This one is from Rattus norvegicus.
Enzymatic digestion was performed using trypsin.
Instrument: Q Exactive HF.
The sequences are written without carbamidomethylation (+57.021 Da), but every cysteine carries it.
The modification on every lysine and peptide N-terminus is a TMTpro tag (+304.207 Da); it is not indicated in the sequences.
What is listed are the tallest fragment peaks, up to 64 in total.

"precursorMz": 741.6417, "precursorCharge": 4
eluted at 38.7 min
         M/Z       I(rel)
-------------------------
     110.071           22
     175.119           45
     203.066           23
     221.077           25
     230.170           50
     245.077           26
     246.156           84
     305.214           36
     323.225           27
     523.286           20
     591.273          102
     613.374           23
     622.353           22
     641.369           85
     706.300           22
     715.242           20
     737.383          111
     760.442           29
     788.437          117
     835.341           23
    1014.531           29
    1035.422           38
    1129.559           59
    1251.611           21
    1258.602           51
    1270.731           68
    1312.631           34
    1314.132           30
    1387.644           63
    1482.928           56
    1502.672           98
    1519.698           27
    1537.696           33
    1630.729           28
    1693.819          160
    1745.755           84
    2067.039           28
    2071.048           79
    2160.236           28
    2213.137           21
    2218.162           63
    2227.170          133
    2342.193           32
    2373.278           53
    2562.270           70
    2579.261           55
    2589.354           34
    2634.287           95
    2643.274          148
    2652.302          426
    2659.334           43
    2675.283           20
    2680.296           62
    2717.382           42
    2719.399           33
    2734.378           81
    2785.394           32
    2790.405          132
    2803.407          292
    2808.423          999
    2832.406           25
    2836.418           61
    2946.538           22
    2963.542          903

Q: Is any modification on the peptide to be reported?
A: Yes, the following: deamidation on N4.

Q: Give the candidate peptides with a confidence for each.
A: SMVN[Deamidated]TKPEKAEEDSEEAR (99%)

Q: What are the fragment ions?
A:
175.119,y1+
246.156,y2+
591.273,y5+
706.300,y6+
835.341,y7+
1035.422,y9+
1693.819,y12+
2227.170,y14+
2342.193,y15+
523.286,b2+
622.353,b3+
737.383,b4+
1270.731,b6+
2373.278,b13+
2589.354,b15+
2963.542,parent+
305.214,intact tag

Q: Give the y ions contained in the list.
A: y1, y2, y5, y6, y7, y9, y12, y14 and y15.

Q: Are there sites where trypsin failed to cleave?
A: 1 missed, following K9.